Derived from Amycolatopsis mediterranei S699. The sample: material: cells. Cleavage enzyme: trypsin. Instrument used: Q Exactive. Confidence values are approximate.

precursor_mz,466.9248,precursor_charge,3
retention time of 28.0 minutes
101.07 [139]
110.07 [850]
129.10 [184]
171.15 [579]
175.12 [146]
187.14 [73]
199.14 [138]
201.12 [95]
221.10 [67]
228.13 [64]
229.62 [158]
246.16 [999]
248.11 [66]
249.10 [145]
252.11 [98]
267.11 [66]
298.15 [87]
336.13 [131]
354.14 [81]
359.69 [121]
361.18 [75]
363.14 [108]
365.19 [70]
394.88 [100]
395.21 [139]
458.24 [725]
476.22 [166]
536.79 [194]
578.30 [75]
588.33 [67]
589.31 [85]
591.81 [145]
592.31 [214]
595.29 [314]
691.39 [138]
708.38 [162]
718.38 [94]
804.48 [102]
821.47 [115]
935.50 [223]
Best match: VVQHNLLHPDAR
Assignment confidence: confident
Calculated monoisotopic mass: 1397.7528 Da
Error: -0.2 ppm
Share of listed intensity explained: 74%
Bond coverage: 10 of 11
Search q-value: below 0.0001
Protein's organism: Amycolatopsis mediterranei
Order not shown by the fragments: none
Fragment annotation: 246.16 y2 | 110.07 imm(H) | 458.24 y4 | 171.15 a2 | 595.29 y5 | 935.50 y8 | 536.79 y9^2 | 708.38 y6 | 229.62 y4^2 | 175.12 y1 | 591.81 y10-H2O^2 | 101.07 imm(Q) | 199.14 b2 | 691.39 b6 | 821.47 y7 | 804.48 b7 | 252.11 int(HN) | 298.15 y5^2 | 361.18 y3 | 578.30 b5 | 365.19 int(VQH) | 228.13 int(VQ)